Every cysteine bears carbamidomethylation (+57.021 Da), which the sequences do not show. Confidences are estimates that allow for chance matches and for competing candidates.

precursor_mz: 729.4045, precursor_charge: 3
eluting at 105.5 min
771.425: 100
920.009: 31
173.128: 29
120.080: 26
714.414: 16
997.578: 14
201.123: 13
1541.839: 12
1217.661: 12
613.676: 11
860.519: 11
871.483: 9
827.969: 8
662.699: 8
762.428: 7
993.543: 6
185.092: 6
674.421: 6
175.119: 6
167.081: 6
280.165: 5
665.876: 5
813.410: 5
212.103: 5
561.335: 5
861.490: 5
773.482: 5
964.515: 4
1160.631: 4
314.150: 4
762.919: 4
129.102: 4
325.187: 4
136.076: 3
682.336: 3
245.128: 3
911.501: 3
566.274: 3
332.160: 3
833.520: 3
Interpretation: SIFPSIPNLGYHSVISSLVR
Reliability: near certain, 99%
Mods: none
Molecular formula: C101H160N26O28
Precursor error: +1.0 ppm
Matched intensity: 86%
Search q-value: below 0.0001
Source protein: Pentatricopeptide repeat-containing protein At1g02150 (KIW84_056884, A0A9D4X4F0)
Organism: Pisum sativum
Measured neutral mass: 2185.192 Da
Stretches of unproven order: S1-I2, P7-N8, S16-V19
Matched peaks: 175.119 y1, 561.335 y5, 674.421 y6, 773.482 y7, 860.519 y8, 997.578 y9, 1160.631 y10, 1217.661 y11, 665.876 y12(2+), 1541.839 y14, 771.425 y14(2+), 827.969 y15(2+), 871.483 y16(2+), 920.009 y17(2+), 613.676 y17(3+), 993.543 y18(2+), 662.699 y18(3+), 201.123 b2, 911.501 y17-NH3(2+), 173.128 a2, 167.081 internal PS-H2O, 185.092 internal PS, 212.103 internal PN, 245.128 internal FP, 314.150 internal FPS-H2O, 325.187 internal IPN, 332.160 internal FPS, 120.080 imm(F), 136.076 imm(Y)

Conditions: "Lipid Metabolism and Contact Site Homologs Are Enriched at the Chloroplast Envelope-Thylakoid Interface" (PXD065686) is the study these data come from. The specimen is from Lathyrus oleraceus. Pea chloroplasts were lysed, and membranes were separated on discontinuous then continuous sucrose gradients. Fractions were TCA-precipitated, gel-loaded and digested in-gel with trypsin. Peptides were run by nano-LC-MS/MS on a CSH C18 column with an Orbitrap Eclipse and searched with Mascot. Recorded for this sample: material: chloroplast membrane fraction; extract: sucrose gradient membrane fraction, in-gel tryptic digest. Proteins were digested with trypsin. The instrument was Orbitrap Eclipse.